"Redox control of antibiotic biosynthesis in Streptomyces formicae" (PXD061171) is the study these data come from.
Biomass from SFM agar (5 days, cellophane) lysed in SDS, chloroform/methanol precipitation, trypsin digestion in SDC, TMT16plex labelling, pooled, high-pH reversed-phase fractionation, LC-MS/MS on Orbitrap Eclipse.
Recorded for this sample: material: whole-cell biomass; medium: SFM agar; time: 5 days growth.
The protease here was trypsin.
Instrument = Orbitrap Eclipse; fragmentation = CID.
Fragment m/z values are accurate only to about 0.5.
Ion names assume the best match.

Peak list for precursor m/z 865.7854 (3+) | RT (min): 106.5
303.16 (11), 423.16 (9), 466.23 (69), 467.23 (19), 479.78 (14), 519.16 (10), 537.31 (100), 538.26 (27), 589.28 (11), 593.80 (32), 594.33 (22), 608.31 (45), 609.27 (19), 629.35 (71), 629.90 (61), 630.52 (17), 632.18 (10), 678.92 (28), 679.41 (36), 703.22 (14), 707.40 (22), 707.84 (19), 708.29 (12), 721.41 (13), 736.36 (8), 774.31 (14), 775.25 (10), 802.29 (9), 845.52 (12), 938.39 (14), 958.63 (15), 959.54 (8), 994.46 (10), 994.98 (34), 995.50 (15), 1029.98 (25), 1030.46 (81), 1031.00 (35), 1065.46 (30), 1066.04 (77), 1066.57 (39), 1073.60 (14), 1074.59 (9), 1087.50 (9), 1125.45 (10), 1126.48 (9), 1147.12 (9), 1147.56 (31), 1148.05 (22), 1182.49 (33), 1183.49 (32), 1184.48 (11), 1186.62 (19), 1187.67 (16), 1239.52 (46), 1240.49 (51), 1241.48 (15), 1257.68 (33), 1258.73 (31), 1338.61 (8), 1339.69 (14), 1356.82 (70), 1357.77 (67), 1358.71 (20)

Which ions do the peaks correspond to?
y2 303.16; y3 466.23; y4 537.31; y5 608.31; y6 721.41; y9 1125.45; y10 1182.49; y11 1239.52; y12 1338.61; b5 845.52; b6 958.63; b7 1073.60; b8 1186.62; b9 1257.68; b10 1356.82; b10^2 678.92; b11^2 707.40; b16^2 994.98; b17^2 1030.46; b18^2 1066.04; b19^2 1147.56; y3 iso1 467.23; y4 iso1 538.26; y5 iso1 609.27; b6 iso1 959.54; b7 iso1 1074.59; y9 iso1 1126.48; b8 iso1 1187.67; b9 iso1 1258.73; b10 iso1 1357.77

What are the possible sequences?
1. (tmtpro)-ELNALLDLAVGGC(cam)DELAAYQR: 0.99